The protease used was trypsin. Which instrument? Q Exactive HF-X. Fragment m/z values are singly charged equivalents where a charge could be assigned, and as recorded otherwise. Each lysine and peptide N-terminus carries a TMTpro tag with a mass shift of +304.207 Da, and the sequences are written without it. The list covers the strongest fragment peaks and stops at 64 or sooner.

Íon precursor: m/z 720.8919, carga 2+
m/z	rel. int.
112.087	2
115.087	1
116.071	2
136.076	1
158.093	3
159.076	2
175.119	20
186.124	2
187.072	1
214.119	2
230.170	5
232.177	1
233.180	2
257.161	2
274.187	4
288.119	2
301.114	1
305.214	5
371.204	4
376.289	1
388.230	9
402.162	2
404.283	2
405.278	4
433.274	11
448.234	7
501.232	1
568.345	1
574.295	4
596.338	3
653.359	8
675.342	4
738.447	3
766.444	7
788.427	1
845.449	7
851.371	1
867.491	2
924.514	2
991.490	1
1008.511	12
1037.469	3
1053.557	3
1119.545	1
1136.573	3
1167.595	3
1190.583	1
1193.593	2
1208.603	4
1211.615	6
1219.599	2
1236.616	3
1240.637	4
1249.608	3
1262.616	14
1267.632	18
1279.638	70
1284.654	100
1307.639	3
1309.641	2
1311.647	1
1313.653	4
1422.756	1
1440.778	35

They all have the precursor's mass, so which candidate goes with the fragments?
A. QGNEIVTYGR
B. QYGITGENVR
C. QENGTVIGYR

Pick B, QYGITGENVR. The matched b and y ions number 3 for A, 16 for B and 3 for C.

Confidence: 99%
Peaks accounted for: 112.087 (imm(R-NH3)); 136.076 (imm(Y)); 158.093 (y1-NH3); 175.119 (y1); 257.161 (y2-NH3); 274.187 (y2); 288.119 (TGE internal); 301.114 (GEN internal); 305.214 (tag ion); 371.204 (y3-NH3); 388.230 (y3); 402.162 (TGEN internal); 405.278 (a1); 433.274 (b1); 568.345 (a2); 574.295 (y5); 596.338 (b2); 653.359 (b3); 675.342 (y6); 738.447 (a4); 766.444 (b4); 788.427 (y7); 845.449 (y8); 867.491 (b5); 924.514 (b6); 991.490 (y9-NH3); 1008.511 (y9); 1053.557 (b7); 1167.595 (b8); 1440.778 (p)